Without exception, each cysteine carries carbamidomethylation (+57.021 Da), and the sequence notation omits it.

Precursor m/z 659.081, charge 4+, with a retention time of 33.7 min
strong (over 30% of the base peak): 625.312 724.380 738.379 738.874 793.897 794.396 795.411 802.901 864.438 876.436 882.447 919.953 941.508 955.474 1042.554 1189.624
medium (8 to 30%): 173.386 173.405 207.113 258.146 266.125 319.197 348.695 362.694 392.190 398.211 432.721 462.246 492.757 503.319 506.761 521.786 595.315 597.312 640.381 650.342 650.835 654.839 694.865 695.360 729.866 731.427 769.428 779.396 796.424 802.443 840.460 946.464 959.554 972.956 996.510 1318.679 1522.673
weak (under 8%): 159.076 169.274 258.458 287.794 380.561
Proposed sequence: GHAPVYVASFQSAQ(+0.98)FTTAQ(+0.98)HALTAK
P(correct): 60%
Alternatives: GHAPVYVASFQ(+0.98)SAQFTTAQ(+0.98)HALTAK (35%)
Localization is not certain.
Taxon: Ferrimicrobium acidiphilum
Ions assigned for the leading candidate: int. AS 159.076, int. VAS 258.146, b3 266.125, y3 319.197, b7^2+ 362.694, b8^2+ 398.211, b9-H2O^2+ 432.721, b5 462.246, y5 503.319, y10^2+ 521.786, y11^2+ 595.315, a6 597.312, b6 625.312, y6 640.381, y12-H2O^2+ 650.835, y13^2+ 695.360, b7 724.380, y14-H2O^2+ 729.866, y14^2+ 738.874, y7 769.428, y15-H2O^2+ 793.897, y15-NH3^2+ 794.396, b8 795.411, y15^2+ 802.901, y8 840.460, b9-H2O 864.438, y16^2+ 876.436, b9 882.447, y17^2+ 919.953, y9 941.508, y18-H2O^2+ 946.464, y18^2+ 955.474, y10 1042.554, y11 1189.624, y12 1318.679

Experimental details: Sample source (organism): Ferrimicrobium acidiphilum DSM 19497. Sample conditions: run type: fraction series; strain: DSM 19497; material: cells; fraction: basic reverse phase fraction 11. The protein sample was treated with trypsin for digestion. Spectra were acquired by HCD fragmentation; the instrument was Orbitrap Fusion.